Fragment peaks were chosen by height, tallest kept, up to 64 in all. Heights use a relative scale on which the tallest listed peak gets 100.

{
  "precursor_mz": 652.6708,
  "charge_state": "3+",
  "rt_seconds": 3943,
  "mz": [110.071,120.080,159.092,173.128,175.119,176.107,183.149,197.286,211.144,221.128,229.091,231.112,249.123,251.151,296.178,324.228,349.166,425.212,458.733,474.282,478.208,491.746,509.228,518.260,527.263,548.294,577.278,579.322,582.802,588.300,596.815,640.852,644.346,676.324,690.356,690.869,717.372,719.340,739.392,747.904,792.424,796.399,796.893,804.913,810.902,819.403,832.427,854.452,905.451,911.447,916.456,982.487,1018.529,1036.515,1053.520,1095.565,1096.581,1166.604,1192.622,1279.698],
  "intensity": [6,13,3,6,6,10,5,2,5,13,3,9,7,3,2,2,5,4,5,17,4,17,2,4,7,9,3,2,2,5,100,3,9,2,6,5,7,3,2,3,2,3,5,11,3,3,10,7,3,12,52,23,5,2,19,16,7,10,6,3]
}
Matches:
1. FTVNNTILHPEIVEC(pam)R	0.90
Chemical formula: C86H138N24O26S; Calculated monoisotopic mass: 1954.9935 Da; Error: -1.5 ppm; Share of listed intensity explained: 40%; Bonds covered: 14 of 15; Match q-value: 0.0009; Protein match: Xaa-Pro dipeptidase (Pepd, Q5I0D7); Taxon: Rattus norvegicus; Measured neutral mass: 1954.991 Da; Order not fixed by the main ion series: F1-T2
Fragment ions:
y1+ +R	175.119
y2+ +C(pam)	349.166
y3+ +E	478.208
y4+ +V	577.278
y5+ +I	690.356
y6+ +E	819.403
y7+ +P	916.456
y7++	458.733
y8+ +H	1053.520
y8++	527.263
y9+ +L	1166.604
y10+ +I	1279.698
y11++ +T	690.869
y12++ +N	747.904
y13++ +N	804.913
y14++ +V	854.452
b2+ +FT	249.123
y8-H2O++	518.260
y13-NH3++	796.399
b2-H2O+	231.112
a2+	221.128
immonium H	110.071
immonium F	120.080
y13-NH3++ iso1	796.893

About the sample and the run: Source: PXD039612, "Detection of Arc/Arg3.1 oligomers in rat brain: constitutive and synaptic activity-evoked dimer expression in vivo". Organism of origin: Rattus norvegicus. The study asks whether Arc/Arg3.1 forms oligomers in mammalian brain, using in situ crosslinking, Arc immunoprecipitation and SDS-PAGE. Gel bands matching Arc monomer, dimer or oligomer sizes were excised and analysed by LC-MS/MS to confirm Arc in them. Dentate gyrus tissue after LTP induction in rats was compared with contralateral control tissue by immunoblotting. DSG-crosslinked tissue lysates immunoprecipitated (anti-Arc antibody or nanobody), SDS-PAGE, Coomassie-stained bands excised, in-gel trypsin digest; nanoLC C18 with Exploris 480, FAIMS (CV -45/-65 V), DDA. Proteins were digested with trypsin. Mass spectrometer Orbitrap Exploris 480, fragmentation HCD.